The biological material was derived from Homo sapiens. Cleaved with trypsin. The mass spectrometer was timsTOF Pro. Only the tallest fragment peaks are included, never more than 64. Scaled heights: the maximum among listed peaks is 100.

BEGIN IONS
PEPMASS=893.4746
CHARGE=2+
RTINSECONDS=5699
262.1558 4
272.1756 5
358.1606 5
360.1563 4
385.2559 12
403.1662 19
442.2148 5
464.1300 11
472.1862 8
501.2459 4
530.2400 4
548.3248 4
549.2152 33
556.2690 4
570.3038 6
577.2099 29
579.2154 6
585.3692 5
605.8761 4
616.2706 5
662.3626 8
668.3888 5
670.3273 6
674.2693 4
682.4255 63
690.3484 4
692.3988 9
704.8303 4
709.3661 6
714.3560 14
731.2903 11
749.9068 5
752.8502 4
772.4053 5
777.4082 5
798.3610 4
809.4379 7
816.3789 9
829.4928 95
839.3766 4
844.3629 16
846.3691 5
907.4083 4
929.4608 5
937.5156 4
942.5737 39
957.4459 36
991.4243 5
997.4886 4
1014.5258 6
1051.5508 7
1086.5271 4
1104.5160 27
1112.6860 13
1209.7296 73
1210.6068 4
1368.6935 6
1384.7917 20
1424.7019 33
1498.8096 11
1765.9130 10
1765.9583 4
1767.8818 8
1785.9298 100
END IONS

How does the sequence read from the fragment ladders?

Precursor (2+) at m/z 893.4746: neutral mass 1784.935 Da.

Series: y; read from: C-terminus; start: water plus a proton (19.018):
y2 272.1756: +253.1578 = maybe P + R; order not shown
y3 385.2559: +113.0803 = L/I
y5 585.3692: +200.1133 = maybe L/I + S, or T + V; order not shown
y6 682.4255: +97.0563 = P
y7 829.4928: +147.0673 = F
y8 942.5737: +113.0809 = L/I
y10 1112.6860: +170.1123 = maybe A + V, or G + L/I; order not shown
y11 1209.7296: +97.0436 = P
y13 1498.8096: +289.0800 = maybe C(+71.04) + D; order not shown
What is left from the last y ion to MH+: 287.13 = maybe C(+71.04) + L/I, or M + R, or T + W; order not shown

b series from the N-terminal end, starting value H+ (1.007):
b 403.1662: +402.1589 = a gap of unknown composition
b 577.2099: +174.0437 = C(+71.04)
b 674.2693: +97.0594 = P
b 731.2903: +57.0210 = G
b 844.3629: +113.0726 = L/I
b 957.4459: +113.0830 = L/I
b 1104.5160: +147.0701 = F

The complement of y 1498.8096 lies 115.03 from b 403.1662: D

Reading, N- to C-terminus: {287.13}DC[+71.0371]PGLLFP{200.1133}L{253.1578} (unresolved stretches are given as masses). Each L may be isoleucine.

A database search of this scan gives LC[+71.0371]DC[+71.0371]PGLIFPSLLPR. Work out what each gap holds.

287.13 = LC[+71.0371] (calculated 287.130)
200.1133 = SL (calculated 200.116)
253.1578 = PR (calculated 253.154)
Calculated mass 1784.932 Da; observed 1784.935 Da.

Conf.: 99%
Matched peaks:
- y(2), 272.18
- y(3), 385.26
- b(3), 403.17
- internal C[+71.0371]PGL, 442.21
- internal C[+71.0371]DC[+71.0371], 464.13
- y(10)-NH3²⁺, 548.32
- a(4), 549.22
- b(4), 577.21
- y(5), 585.37
- b(5), 674.27
- y(6), 682.43
- y(12)²⁺, 692.40
- b(6), 731.29
- y(13)²⁺, 749.91
- a(7), 816.38
- y(7), 829.49
- b(7), 844.36
- a(8), 929.46
- y(8), 942.57
- b(8), 957.45
- b(9)-H2O, 1086.53
- b(9), 1104.52
- y(10), 1112.69
- y(11), 1209.73
- y(13), 1498.81
- prec, 1785.93